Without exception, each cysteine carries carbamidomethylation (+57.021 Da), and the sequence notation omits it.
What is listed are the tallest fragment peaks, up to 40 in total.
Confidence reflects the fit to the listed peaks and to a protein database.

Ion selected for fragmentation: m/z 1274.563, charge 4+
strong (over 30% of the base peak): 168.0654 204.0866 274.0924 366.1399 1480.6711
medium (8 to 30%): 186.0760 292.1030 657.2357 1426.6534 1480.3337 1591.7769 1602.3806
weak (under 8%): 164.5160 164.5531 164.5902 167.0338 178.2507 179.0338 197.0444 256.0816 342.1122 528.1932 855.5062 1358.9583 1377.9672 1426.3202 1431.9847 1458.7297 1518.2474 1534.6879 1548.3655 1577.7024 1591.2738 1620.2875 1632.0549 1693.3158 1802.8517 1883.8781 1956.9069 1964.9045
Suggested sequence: unassigned
Observed mass: 5094.223 Da

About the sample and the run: This one is from Homo sapiens. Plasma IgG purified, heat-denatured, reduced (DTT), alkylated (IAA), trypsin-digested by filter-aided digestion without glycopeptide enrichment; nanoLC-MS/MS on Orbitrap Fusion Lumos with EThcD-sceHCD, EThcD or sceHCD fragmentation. Recorded for this sample: material: blood plasma IgG; clinical group: healthy control. The protein sample was treated with trypsin for digestion. Setup: Orbitrap Fusion Lumos, HCD.